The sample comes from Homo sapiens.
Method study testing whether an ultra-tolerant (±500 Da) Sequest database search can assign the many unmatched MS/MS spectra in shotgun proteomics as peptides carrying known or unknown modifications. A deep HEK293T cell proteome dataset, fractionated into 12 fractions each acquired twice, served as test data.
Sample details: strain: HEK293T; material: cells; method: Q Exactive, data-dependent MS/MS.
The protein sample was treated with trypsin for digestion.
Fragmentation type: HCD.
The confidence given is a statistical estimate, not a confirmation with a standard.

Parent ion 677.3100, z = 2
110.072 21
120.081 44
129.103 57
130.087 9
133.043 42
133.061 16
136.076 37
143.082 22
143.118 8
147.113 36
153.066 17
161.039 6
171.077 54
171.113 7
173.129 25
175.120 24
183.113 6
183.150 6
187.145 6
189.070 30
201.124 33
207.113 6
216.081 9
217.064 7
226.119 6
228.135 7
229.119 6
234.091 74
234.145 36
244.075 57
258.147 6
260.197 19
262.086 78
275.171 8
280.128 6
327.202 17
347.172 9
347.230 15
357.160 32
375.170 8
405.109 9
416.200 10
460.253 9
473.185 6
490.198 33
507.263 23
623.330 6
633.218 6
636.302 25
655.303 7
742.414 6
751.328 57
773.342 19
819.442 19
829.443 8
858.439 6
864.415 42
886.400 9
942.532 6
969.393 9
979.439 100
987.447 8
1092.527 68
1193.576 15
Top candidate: C[Carbamidomethyl]TIDIDEC[Carbamidomethyl]ISK
Estimated probability: 90%
Chemical formula: C54H92N14O22S2
Calculated monoisotopic mass: 1352.5952 Da
Matched intensity: 64%
Cleavages seen: 10 of 10
Species: Homo sapiens
Precursor neutral mass: 1352.605 Da
Residues whose order the peaks leave open: none
Identified fragments:
110.072 21 none
120.081 44 none
129.103 57 y1-H2O
130.087 9 y1-NH3
133.043 42 a1
133.061 16 none
136.076 37 none
143.082 22 none
143.118 8 none
147.113 36 y1
153.066 17 none
161.039 6 none
171.077 54 none
171.113 7 none
173.129 25 internal IS-CO
175.120 24 none
183.113 6 internal IS-H2O
183.150 6 none
187.145 6 none
189.070 30 none
201.124 33 internal IS
207.113 6 none
216.081 9 none
217.064 7 none
226.119 6 none
228.135 7 none
229.119 6 internal ID
234.091 74 a2
234.145 36 y2
244.075 57 b2-H2O
258.147 6 none
260.197 19 none
262.086 78 b2
275.171 8 none
280.128 6 none
327.202 17 none
347.172 9 a3
347.230 15 y3
357.160 32 b3-H2O
375.170 8 b3
405.109 9 internal DEC[Carbamidomethyl]
416.200 10 none
460.253 9 none
473.185 6 internal DIDE
490.198 33 b4
507.263 23 y4
623.330 6 none
633.218 6 none
636.302 25 y5
655.303 7 none
742.414 6 none
751.328 57 y6
773.342 19 none
819.442 19 none
829.443 8 none
858.439 6 none
864.415 42 y7
886.400 9 none
942.532 6 none
969.393 9 none
979.439 100 y8
987.447 8 none
1092.527 68 y9
1193.576 15 y10